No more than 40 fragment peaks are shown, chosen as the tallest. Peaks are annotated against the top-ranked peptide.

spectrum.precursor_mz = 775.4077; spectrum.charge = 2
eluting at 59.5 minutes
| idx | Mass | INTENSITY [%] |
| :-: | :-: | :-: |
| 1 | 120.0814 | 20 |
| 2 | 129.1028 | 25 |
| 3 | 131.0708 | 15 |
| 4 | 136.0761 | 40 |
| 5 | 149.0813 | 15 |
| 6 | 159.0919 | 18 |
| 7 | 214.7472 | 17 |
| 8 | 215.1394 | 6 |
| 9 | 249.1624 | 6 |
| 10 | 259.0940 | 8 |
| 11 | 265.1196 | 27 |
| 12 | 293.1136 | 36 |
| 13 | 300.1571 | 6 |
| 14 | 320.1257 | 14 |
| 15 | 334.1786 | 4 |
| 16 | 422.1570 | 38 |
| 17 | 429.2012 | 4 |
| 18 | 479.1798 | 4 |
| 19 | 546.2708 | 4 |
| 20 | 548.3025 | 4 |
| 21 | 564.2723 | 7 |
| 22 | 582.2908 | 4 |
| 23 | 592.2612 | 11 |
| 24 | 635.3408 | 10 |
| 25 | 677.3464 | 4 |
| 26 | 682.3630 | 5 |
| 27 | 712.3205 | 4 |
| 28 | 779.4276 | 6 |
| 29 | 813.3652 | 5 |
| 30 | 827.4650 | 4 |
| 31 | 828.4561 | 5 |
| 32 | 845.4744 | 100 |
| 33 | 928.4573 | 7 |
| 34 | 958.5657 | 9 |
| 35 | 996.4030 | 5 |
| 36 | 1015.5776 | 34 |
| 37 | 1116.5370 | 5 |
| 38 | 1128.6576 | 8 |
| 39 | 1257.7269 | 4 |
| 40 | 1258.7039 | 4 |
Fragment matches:
* 129.1028 = y1-H2O+
* 136.0761 = imm. Y
* 259.0940 = int. EE
* 265.1196 = a2+
* 293.1136 = b2+
* 300.1571 = int. EIG
* 422.1570 = b3+
* 429.2012 = int. EEIG
* 548.3025 = y5+
* 592.2612 = b5+
* 635.3408 = y6+
* 827.4650 = y8-H2O+
* 828.4561 = y8-NH3+
* 845.4744 = y8+
* 958.5657 = y9+
* 1015.5776 = y10+
* 1116.5370 = b10+
* 1128.6576 = y11+
* 1257.7269 = y12+
Likeliest peptide: YEEIGIPISNSTVK (secure, 99%)
Elemental formula: C69H112N16O24
Theoretical neutral mass: 1548.8035 Da
Matched intensity: 68%
Bond coverage: 8 of 13
Protein match: Alpha/beta hydrolase (PF3D7_1306200, Q8IEQ3)
Residues: 166-179
Observed mass: 1548.801 Da
Order taken from the database: Y1-E2, P7-I8, S11-K14

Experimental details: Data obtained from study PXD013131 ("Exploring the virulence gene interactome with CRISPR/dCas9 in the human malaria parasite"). Sample: Plasmodium falciparum 3D7. Conditions of this sample: strain: 3D7. Peptides were produced with trypsin as the protease. Fragmentation by HCD; spectra measured on Q Exactive HF-X.